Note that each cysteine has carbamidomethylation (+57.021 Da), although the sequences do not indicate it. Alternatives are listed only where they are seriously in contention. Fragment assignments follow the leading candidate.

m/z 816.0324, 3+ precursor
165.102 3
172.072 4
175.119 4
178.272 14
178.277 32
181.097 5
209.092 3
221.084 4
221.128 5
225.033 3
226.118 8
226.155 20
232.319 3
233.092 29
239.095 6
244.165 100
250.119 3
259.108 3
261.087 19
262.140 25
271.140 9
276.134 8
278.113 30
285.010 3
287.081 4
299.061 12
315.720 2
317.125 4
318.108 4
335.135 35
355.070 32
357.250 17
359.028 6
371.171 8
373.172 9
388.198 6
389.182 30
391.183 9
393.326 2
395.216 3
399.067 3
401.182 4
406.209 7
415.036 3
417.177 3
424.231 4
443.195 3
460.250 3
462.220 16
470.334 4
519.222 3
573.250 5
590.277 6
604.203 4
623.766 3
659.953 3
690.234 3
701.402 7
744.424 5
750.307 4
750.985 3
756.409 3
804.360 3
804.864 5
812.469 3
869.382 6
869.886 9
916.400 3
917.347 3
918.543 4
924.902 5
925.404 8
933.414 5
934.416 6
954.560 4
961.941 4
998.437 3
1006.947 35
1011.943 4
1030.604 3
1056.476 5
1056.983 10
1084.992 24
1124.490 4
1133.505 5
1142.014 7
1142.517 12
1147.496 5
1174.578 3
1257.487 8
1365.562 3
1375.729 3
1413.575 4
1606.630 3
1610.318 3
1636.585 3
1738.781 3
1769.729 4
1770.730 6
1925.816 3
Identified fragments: no ion series assigned
Ranking: unknown

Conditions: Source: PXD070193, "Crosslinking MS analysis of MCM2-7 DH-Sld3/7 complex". The sample analysed here came from Saccharomyces cerevisiae. Recorded for this sample: run type: fraction series; material: purified MCM2-7 double hexamer-Sld3/Sld7 protein complex; treatment: BS3 crosslinking; dose: 5 mM BS3; extract: tryptic peptides, size exclusion enriched crosslinked peptides; fraction: SEC fraction 10. The proteins were cleaved with trypsin. Acquisition instrument: Orbitrap Fusion Lumos.